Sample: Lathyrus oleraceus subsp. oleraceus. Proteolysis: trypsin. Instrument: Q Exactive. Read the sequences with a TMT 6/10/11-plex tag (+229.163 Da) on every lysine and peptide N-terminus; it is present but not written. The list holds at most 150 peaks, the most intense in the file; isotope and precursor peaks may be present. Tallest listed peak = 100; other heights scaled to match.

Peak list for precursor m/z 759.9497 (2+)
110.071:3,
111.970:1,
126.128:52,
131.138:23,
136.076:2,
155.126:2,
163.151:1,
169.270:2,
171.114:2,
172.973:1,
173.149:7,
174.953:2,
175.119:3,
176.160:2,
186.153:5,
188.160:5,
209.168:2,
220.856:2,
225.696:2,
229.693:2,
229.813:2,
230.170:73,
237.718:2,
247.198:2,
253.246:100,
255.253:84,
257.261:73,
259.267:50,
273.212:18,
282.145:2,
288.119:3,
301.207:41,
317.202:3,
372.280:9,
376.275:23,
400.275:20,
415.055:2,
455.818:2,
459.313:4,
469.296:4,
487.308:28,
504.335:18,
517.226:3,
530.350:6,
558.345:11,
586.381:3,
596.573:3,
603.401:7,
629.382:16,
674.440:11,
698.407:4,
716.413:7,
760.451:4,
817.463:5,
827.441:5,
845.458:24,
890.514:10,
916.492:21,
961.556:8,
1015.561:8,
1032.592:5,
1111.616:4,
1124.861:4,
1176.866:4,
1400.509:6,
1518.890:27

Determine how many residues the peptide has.
It contains 11 residues.

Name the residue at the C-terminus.
K, lysine.

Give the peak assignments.
230.170 cleaved tag, 126.128 reporter, 301.207 b1, 487.308 b3, 1518.890 prec, 845.458 b7, 376.275 y1, 131.138 reporter, 916.492 b8, 400.275 b2, 273.212 a1, 504.335 y2, 629.382 b5, 558.345 b4, 674.440 y4, 890.514 y6, 372.280 a2, 1015.561 b9, 961.556 y7, 603.401 y3, 716.413 b6, 530.350 a4, 1032.592 y8, 817.463 a7, 827.441 b7-H2O, 459.313 a3, 698.407 b6-H2O, 469.296 b3-H2O, 586.381 y3-NH3, 288.119 internal ASE

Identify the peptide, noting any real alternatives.
1. AVSAASEAVQK (99%)

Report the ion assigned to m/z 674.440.
m/z 674.440 is y4: the last 4 residues (AVQK), charge 1+.

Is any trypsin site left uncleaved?
None present.

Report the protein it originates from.
3-methyl-2-oxobutanoate hydroxymethyltransferase (KIW84_045337, A0A9D4XIT7, Pisum sativum), residues 335 to 345.

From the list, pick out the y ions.
y1, y2, y3, y4, y6, y7 and y8.